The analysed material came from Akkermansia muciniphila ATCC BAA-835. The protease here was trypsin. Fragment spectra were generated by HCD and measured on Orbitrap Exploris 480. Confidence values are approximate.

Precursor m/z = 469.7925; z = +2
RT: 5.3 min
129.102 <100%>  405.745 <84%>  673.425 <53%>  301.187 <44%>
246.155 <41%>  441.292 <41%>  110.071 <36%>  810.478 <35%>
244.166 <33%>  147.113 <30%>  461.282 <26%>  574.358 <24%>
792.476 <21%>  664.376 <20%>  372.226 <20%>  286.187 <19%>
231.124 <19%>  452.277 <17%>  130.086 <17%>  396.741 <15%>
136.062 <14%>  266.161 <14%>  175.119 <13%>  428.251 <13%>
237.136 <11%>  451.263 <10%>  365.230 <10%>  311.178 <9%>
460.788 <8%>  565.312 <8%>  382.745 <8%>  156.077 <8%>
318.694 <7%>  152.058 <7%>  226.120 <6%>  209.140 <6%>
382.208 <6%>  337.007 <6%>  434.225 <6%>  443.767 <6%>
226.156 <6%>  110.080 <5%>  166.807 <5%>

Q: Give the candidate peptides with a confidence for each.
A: KHVKEAVK
Conf.: near certain, 99%

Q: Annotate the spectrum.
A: 147.11 = y1 | 574.36 = y5 | 673.43 = y6 | 810.48 = y7 | 405.75 = y7^2 | 266.16 = b2 | 365.23 = b3 | 792.48 = b7 | 396.74 = b7^2 | 129.10 = y1-H2O | 130.09 = y1-NH3 | 428.25 = y4-H2O | 460.79 = p-H2O^2 | 461.28 = p-NH3^2 | 209.14 = internal HV-CO | 237.14 = internal HV | 110.07 = imm. H